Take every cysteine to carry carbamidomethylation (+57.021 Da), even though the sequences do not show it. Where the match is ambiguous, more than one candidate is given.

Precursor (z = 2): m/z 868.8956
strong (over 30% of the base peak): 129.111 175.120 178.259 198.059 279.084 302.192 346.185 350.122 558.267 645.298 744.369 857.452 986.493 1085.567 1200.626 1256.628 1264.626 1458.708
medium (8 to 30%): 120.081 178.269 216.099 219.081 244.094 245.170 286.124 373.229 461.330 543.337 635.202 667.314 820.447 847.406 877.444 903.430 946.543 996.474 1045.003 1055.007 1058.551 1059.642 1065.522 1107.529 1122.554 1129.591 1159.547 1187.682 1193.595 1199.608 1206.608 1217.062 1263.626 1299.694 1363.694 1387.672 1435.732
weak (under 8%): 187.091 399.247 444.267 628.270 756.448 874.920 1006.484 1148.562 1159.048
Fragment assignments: 175.120 y1, 346.185 y3, 558.267 y5, 645.298 y6, 744.369 y7, 857.452 y8, 986.493 y9, 1085.567 y10, 1199.608 y11, 1256.628 y12, 1387.672 y13, 1458.708 y14, 279.084 b2, 350.122 b3, 628.270 y6-NH3, 286.124 b3-CH4SO, 635.202 b6-NH3, 219.081 int(M(+15.99)A)
Rank 1: MM(+15.99)AMGNVELVSPDGNR
Match confidence: leaning, 65%
Lower-ranked matches: M(+15.99)MAMGNVELVSPDGNR - doubtful, 35%
Protein match: LPS-assembly protein LptD (lptD, Q2KA81); Location: 98-113; Taxon: Rhizobium etli; Observed mass: 1735.777 Da

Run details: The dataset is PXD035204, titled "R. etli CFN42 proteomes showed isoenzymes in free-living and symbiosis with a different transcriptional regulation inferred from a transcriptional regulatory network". Sample species: Rhizobium etli CFN 42. Recorded for this sample: strain: CFN42; material: bacteroids from root nodules; setting: symbiosis with Phaseolus vulgaris; time: 18 days post-inoculation. Proteolysis was carried out with trypsin. Which instrument and fragmentation? LTQ and HCD.